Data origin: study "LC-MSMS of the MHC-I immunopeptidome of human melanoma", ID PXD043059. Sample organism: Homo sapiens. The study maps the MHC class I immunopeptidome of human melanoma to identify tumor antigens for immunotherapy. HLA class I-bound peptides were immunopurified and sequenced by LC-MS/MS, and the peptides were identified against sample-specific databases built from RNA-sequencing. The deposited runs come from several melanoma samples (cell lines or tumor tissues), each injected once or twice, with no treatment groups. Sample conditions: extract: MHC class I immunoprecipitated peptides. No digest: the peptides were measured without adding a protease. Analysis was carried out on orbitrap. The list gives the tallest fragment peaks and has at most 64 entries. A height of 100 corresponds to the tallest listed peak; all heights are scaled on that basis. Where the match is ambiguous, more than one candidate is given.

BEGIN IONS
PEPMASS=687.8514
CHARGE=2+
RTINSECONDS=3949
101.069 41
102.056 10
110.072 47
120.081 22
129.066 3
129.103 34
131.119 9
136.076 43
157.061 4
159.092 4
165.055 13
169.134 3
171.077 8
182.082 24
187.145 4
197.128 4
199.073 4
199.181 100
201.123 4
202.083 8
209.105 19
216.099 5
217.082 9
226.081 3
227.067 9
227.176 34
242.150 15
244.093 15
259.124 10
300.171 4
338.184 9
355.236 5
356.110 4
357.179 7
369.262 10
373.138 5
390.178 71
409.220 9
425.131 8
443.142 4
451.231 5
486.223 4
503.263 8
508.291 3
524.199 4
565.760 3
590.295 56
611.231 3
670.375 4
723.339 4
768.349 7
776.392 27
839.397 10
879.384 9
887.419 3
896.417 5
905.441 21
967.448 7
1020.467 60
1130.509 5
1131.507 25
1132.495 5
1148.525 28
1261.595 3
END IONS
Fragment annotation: 182.082 -> y1; 390.178 -> y3; 503.263 -> y4; 590.295 -> y5; 776.392 -> y7; 905.441 -> y8; 1020.467 -> y9; 1148.525 -> y10; 227.176 -> b2; 355.236 -> b3; 1130.509 -> y10-H2O; 1131.507 -> y10-NH3; 565.760 -> y10-H2O^2; 199.181 -> a2; 199.073 -> internal ES-H2O; 201.123 -> internal SI; 209.105 -> internal HA; 216.099 -> internal QD-CO; 217.082 -> internal ES; 242.150 -> internal LQ; 244.093 -> internal QD; 338.184 -> internal SIH; 357.179 -> internal LQD; 373.138 -> internal QDE; 409.220 -> internal SIHA; 486.223 -> internal LQDE; 102.056 -> imm(E); 110.072 -> imm(H); 136.076 -> imm(Y)
Rank 1: ILQDESVSIHAY (confident, 99%)
Theoretical neutral mass: 1373.6827 Da | Intensity explained: 70% | Protein match: Serine/threonine-protein phosphatase 4 regulatory subunit 4 (PPP4R4, Q6NUP7) | Protein's organism: Homo sapiens | Measured neutral mass: 1373.688 Da